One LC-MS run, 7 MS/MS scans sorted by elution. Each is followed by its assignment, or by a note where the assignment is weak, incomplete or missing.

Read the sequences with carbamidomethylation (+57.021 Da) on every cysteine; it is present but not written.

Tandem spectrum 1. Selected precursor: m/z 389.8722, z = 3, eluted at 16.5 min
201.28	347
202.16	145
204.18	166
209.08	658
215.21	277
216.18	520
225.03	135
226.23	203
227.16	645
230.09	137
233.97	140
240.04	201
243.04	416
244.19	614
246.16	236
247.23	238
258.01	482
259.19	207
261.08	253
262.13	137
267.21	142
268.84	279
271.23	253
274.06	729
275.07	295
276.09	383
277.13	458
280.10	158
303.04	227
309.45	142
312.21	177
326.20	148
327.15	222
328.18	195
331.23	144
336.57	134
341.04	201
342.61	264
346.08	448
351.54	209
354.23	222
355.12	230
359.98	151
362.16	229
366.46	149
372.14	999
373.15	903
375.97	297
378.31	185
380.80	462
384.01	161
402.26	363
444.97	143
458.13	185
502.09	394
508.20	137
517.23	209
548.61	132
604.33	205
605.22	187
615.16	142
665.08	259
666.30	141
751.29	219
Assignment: AAHHFSDVRK
Reliability: 99%
Other candidates: -
Peak annotations:
201.28	347	none
202.16	145	none
204.18	166	none
209.08	658	b4^2+
215.21	277	none
216.18	520	none
225.03	135	none
226.23	203	none
227.16	645	none
230.09	137	none
233.97	140	none
240.04	201	none
243.04	416	none
244.19	614	none
246.16	236	none
247.23	238	none
258.01	482	none
259.19	207	none
261.08	253	none
262.13	137	none
267.21	142	none
268.84	279	none
271.23	253	none
274.06	729	none
275.07	295	none
276.09	383	none
277.13	458	none
280.10	158	b3
303.04	227	y2 or y5^2+
309.45	142	none
312.21	177	none
326.20	148	b6^2+
327.15	222	none
328.18	195	none
331.23	144	none
336.57	134	none
341.04	201	none
342.61	264	none
346.08	448	none
351.54	209	none
354.23	222	none
355.12	230	none
359.98	151	none
362.16	229	none
366.46	149	none
372.14	999	none
373.15	903	none
375.97	297	none
378.31	185	none
380.80	462	none
384.01	161	none
402.26	363	y3
444.97	143	y7^2+
458.13	185	none
502.09	394	none
508.20	137	none
517.23	209	y4
548.61	132	none
604.33	205	y5
605.22	187	none
615.16	142	none
665.08	259	none
666.30	141	none
751.29	219	y6

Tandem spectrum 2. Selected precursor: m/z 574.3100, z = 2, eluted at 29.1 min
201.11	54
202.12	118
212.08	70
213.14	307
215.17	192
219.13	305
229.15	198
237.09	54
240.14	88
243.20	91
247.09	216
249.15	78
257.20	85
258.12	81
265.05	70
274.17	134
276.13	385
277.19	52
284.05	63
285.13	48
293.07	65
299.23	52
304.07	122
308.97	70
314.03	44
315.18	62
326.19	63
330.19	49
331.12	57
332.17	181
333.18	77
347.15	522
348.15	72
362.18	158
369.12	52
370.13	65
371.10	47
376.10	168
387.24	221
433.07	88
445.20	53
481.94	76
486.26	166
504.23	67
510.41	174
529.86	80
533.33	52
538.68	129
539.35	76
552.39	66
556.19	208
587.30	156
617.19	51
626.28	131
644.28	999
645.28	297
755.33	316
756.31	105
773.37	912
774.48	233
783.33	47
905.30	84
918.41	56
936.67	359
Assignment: AGT(-h2o)YEGTVIVR
Reliability: 85%
Other candidates: another sequence or form (prob. 15%)
Peak annotations:
201.11	54	none
202.12	118	none
212.08	70	b3
213.14	307	none
215.17	192	none
219.13	305	none
229.15	198	none
237.09	54	none
240.14	88	none
243.20	91	none
247.09	216	none
249.15	78	none
257.20	85	none
258.12	81	none
265.05	70	none
274.17	134	y2
276.13	385	none
277.19	52	none
284.05	63	none
285.13	48	none
293.07	65	none
299.23	52	none
304.07	122	none
308.97	70	none
314.03	44	none
315.18	62	none
326.19	63	none
330.19	49	none
331.12	57	none
332.17	181	none
333.18	77	none
347.15	522	a4
348.15	72	none
362.18	158	none
369.12	52	y3-H2O
370.13	65	y3-NH3
371.10	47	none
376.10	168	none
387.24	221	y3
433.07	88	none
445.20	53	none
481.94	76	none
486.26	166	y4
504.23	67	b5
510.41	174	y9^2+
529.86	80	none
533.33	52	none
538.68	129	y10^2+
539.35	76	none
552.39	66	none
556.19	208	none
587.30	156	y5
617.19	51	none
626.28	131	y6-H2O
644.28	999	y6
645.28	297	y6 isotope
755.33	316	none
756.31	105	none
773.37	912	y7
774.48	233	y7 isotope
783.33	47	none
905.30	84	none
918.41	56	y8-H2O
936.67	359	y8

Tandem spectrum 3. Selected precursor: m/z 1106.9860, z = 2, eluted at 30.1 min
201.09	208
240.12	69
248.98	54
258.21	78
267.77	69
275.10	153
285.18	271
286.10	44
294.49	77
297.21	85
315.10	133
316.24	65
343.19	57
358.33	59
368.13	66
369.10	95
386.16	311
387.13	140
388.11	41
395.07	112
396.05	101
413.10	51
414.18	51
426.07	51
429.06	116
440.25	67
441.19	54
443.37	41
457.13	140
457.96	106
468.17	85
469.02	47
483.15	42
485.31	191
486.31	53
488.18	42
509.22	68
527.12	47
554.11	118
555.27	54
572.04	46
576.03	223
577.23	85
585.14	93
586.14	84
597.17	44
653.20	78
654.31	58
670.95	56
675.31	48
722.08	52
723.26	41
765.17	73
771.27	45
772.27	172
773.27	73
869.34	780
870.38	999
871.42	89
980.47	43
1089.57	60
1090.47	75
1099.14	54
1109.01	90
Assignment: AEGQVSVEGDDQEPPVYQHE
Reliability: 99%
Other candidates: -
Peak annotations:
201.09	208	b2
240.12	69	b3-H2O
248.98	54	none
258.21	78	b3
267.77	69	none
275.10	153	none
285.18	271	y2
286.10	44	none
294.49	77	none
297.21	85	none
315.10	133	none
316.24	65	none
343.19	57	none
358.33	59	none
368.13	66	b4-H2O
369.10	95	b4-NH3
386.16	311	b4
387.13	140	none
388.11	41	none
395.07	112	y3-H2O
396.05	101	none
413.10	51	y3
414.18	51	none
426.07	51	none
429.06	116	none
440.25	67	none
441.19	54	none
443.37	41	none
457.13	140	a5
457.96	106	none
468.17	85	b5-NH3
469.02	47	none
483.15	42	none
485.31	191	b5
486.31	53	b5 isotope
488.18	42	none
509.22	68	none
527.12	47	none
554.11	118	b6-H2O
555.27	54	none
572.04	46	none
576.03	223	y4
577.23	85	y4 isotope
585.14	93	none
586.14	84	none
597.17	44	none
653.20	78	b7-H2O
654.31	58	none
670.95	56	none
675.31	48	y5
722.08	52	none
723.26	41	none
765.17	73	none
771.27	45	none
772.27	172	y6
773.27	73	y6 isotope
869.34	780	y7
870.38	999	none
871.42	89	none
980.47	43	y8-H2O
1089.57	60	none
1090.47	75	none
1099.14	54	none
1109.01	90	none

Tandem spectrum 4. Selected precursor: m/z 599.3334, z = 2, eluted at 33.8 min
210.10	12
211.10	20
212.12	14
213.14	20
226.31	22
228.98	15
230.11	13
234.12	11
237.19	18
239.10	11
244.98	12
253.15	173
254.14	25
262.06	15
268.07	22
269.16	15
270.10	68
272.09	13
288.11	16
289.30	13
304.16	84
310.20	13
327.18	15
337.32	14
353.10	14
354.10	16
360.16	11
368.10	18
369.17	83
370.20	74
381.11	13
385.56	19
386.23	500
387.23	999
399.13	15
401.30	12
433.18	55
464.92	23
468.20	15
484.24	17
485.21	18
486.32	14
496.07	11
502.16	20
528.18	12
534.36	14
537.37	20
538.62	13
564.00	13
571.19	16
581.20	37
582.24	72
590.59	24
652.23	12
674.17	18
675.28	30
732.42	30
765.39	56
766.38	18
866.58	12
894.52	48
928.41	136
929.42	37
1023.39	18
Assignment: LRPVAIDEER
Reliability: 99%
Other candidates: -
Peak annotations:
210.10	12	none
211.10	20	none
212.12	14	none
213.14	20	none
226.31	22	none
228.98	15	none
230.11	13	none
234.12	11	none
237.19	18	none
239.10	11	none
244.98	12	none
253.15	173	b2-NH3
254.14	25	none
262.06	15	none
268.07	22	none
269.16	15	none
270.10	68	b2
272.09	13	none
288.11	16	none
289.30	13	none
304.16	84	y2
310.20	13	none
327.18	15	none
337.32	14	none
353.10	14	none
354.10	16	none
360.16	11	none
368.10	18	none
369.17	83	none
370.20	74	none
381.11	13	none
385.56	19	none
386.23	500	none
387.23	999	none
399.13	15	none
401.30	12	none
433.18	55	y3
464.92	23	y8^2+
468.20	15	none
484.24	17	none
485.21	18	none
486.32	14	none
496.07	11	none
502.16	20	none
528.18	12	none
534.36	14	none
537.37	20	b5
538.62	13	none
564.00	13	none
571.19	16	none
581.20	37	none
582.24	72	none
590.59	24	none
652.23	12	none
674.17	18	none
675.28	30	none
732.42	30	y6
765.39	56	b7
766.38	18	b7 isotope
866.58	12	none
894.52	48	b8
928.41	136	y8
929.42	37	y8 isotope
1023.39	18	none

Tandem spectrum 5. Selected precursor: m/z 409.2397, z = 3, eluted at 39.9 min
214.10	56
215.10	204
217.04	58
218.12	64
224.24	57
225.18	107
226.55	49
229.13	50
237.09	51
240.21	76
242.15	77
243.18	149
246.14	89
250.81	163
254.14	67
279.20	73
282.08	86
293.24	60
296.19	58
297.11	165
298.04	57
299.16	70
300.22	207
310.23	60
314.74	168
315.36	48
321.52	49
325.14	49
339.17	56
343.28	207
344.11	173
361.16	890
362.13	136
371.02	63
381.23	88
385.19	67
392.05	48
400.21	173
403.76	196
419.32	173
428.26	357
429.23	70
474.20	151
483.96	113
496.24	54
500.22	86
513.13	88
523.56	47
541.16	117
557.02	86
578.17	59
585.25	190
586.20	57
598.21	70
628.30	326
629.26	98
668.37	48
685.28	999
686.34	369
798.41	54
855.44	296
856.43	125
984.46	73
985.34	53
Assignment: KLEGLGAT(-h2o)IWR
Reliability: 90%
Other candidates: -
Peak annotations:
214.10	56	a2
215.10	204	b4^2+
217.04	58	none
218.12	64	none
224.24	57	none
225.18	107	b2-NH3
226.55	49	none
229.13	50	none
237.09	51	none
240.21	76	none
242.15	77	b2
243.18	149	none
246.14	89	none
250.81	163	none
254.14	67	none
279.20	73	y4^2+
282.08	86	none
293.24	60	none
296.19	58	none
297.11	165	none
298.04	57	none
299.16	70	none
300.22	207	none
310.23	60	none
314.74	168	y5^2+
315.36	48	none
321.52	49	none
325.14	49	none
339.17	56	none
343.28	207	y6^2+ or a3
344.11	173	none
361.16	890	y2
362.13	136	y2 isotope
371.02	63	none
381.23	88	none
385.19	67	none
392.05	48	none
400.21	173	a4 or y7^2+
403.76	196	none
419.32	173	y8-H2O^2+
428.26	357	y8^2+ or b4
429.23	70	none
474.20	151	y3
483.96	113	none
496.24	54	none
500.22	86	none
513.13	88	none
523.56	47	none
541.16	117	none
557.02	86	none
578.17	59	none
585.25	190	none
586.20	57	none
598.21	70	b6
628.30	326	y5
629.26	98	y5 isotope
668.37	48	none
685.28	999	y6
686.34	369	y6 isotope
798.41	54	y7
855.44	296	y8
856.43	125	y8 isotope
984.46	73	y9
985.34	53	y9 isotope

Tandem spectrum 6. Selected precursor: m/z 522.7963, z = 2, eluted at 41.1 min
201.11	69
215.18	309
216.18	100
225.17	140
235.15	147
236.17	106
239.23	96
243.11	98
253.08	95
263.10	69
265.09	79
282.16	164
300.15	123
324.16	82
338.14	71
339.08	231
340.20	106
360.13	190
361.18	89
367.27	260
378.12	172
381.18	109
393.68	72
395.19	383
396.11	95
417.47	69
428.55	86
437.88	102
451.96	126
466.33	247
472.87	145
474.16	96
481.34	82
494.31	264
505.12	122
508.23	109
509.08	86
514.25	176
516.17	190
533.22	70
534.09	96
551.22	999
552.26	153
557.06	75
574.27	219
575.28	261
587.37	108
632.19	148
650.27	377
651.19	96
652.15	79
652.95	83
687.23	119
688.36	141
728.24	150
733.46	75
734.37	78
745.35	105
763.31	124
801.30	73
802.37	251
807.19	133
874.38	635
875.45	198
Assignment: GLE(-h2o)LVGVGYR
Reliability: 85%
Other candidates: another sequence or form (prob. 15%)
Peak annotations:
201.11	69	none
215.18	309	none
216.18	100	none
225.17	140	none
235.15	147	none
236.17	106	none
239.23	96	none
243.11	98	none
253.08	95	none
263.10	69	none
265.09	79	b3-NH3
282.16	164	b3
300.15	123	none
324.16	82	none
338.14	71	y2
339.08	231	none
340.20	106	none
360.13	190	none
361.18	89	none
367.27	260	a4
378.12	172	y3-NH3 or b4-NH3
381.18	109	none
393.68	72	none
395.19	383	y3 or b4
396.11	95	none
417.47	69	none
428.55	86	none
437.88	102	y8^2+
451.96	126	none
466.33	247	none
472.87	145	none
474.16	96	none
481.34	82	none
494.31	264	y4 or b5
505.12	122	none
508.23	109	none
509.08	86	none
514.25	176	none
516.17	190	none
533.22	70	none
534.09	96	none
551.22	999	y5
552.26	153	y5 isotope
557.06	75	none
574.27	219	none
575.28	261	none
587.37	108	none
632.19	148	none
650.27	377	y6
651.19	96	y6 isotope
652.15	79	none
652.95	83	none
687.23	119	none
688.36	141	none
728.24	150	none
733.46	75	none
734.37	78	none
745.35	105	none
763.31	124	y7
801.30	73	none
802.37	251	none
807.19	133	none
874.38	635	y8
875.45	198	y8 isotope

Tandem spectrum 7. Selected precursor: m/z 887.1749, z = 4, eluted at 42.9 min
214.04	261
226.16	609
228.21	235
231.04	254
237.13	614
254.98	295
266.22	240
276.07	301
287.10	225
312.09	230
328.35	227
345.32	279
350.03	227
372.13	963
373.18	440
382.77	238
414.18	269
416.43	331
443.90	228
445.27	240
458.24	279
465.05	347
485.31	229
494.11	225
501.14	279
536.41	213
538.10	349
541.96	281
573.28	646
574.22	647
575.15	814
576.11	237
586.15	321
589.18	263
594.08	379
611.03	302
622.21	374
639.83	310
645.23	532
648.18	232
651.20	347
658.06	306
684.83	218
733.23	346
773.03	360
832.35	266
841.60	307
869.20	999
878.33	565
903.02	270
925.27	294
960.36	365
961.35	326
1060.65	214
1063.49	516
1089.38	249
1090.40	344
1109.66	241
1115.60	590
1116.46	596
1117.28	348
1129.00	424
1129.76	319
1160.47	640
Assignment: KHVWAGAGSVNESGHEFM(ox)ANMPTEEVFTLPQK with an M+1 precursor
Reliability: 80%
Other candidates: KHVWAGAGSVNESGHEFMANM(ox)PTEEVFTLPQK with an M+1 precursor (prob. 5%)
Same sequence; the site is what is uncertain.
Peak annotations, taking the likeliest candidate:
214.04	261	none
226.16	609	none
228.21	235	none
231.04	254	none
237.13	614	none
254.98	295	none
266.22	240	b2
276.07	301	b4^2+
287.10	225	none
312.09	230	b5^2+
328.35	227	none
345.32	279	none
350.03	227	none
372.13	963	y3
373.18	440	none
382.77	238	none
414.18	269	none
416.43	331	none
443.90	228	none
445.27	240	none
458.24	279	none
465.05	347	none
485.31	229	y4
494.11	225	none
501.14	279	none
536.41	213	none
538.10	349	none
541.96	281	none
573.28	646	none
574.22	647	none
575.15	814	none
576.11	237	none
586.15	321	y5
589.18	263	none
594.08	379	none
611.03	302	none
622.21	374	b5
639.83	310	none
645.23	532	none
648.18	232	none
651.20	347	none
658.06	306	none
684.83	218	none
733.23	346	y6
773.03	360	none
832.35	266	y7
841.60	307	none
869.20	999	none
878.33	565	none
903.02	270	none
925.27	294	none
960.36	365	none
961.35	326	none
1060.65	214	none
1063.49	516	b20^2+
1089.38	249	b11-H2O
1090.40	344	y9
1109.66	241	none
1115.60	590	none
1116.46	596	none
1117.28	348	none
1129.00	424	b21^2+
1129.76	319	none
1160.47	640	none

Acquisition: The origin of the sample is Bacillus subtilis subsp. subtilis NCIB 3610 = ATCC 6051 = DSM 10. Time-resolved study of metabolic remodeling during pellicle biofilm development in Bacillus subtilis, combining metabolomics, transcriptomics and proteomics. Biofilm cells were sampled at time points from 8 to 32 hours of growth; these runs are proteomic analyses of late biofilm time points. Sample conditions: strain: NCIB 3610; material: pellicle biofilm cells; time: 32 h. The peptides come from proteins digested with trypsin. Fragmentation was carried out by HCD. Fragment m/z values are accurate only to about 0.5.